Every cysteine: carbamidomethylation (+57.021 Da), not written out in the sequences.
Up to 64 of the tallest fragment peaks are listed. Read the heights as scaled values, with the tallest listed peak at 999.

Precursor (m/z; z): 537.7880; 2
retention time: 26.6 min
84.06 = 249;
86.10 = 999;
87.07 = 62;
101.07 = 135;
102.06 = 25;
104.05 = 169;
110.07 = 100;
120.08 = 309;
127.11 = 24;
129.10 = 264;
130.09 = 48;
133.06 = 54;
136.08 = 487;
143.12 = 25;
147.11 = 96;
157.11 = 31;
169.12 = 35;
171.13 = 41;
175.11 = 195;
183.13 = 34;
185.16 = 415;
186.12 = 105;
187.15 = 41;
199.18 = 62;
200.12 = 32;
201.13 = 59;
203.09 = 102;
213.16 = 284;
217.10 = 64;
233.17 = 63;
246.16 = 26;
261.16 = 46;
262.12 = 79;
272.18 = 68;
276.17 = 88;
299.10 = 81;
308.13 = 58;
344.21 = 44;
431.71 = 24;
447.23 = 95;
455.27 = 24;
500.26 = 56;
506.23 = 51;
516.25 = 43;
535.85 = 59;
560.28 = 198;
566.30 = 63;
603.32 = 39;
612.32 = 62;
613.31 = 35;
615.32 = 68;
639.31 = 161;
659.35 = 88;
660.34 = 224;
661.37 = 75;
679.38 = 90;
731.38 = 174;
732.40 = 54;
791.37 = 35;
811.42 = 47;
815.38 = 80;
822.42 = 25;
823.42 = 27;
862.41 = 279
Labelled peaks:
- 447.23: y4+
- 603.32: y6+
- 660.34: y7+
- 731.38: y8+
- 862.41: y9+
- 431.71: y9++
- 213.16: b2+
- 344.21: b3+
- 185.16: a2+
- 86.10: imm L/I
- 104.05: imm M
Proposed sequence: LVMAGGVSANR
Assignment confidence: secure
Precursor error: -3.5 ppm; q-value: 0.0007; From protein: tRNA N6-adenosine threonylcarbamoyltransferase (tsaD, Q8XBK3); Position in protein: 263-273; Organism: Escherichia coli; Neutral mass: 1073.561 Da; Order not shown by the fragments: L1-V2, G6-V7, S8-R11

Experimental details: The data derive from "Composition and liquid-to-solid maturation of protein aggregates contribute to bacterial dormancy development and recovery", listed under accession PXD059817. This sample is of Escherichia coli origin. Conditions of this sample: material: cells; extract: insoluble protein aggregates (detergent-washed pellet). Digestion protease: trypsin. The mass spectrometer was Q Exactive HF.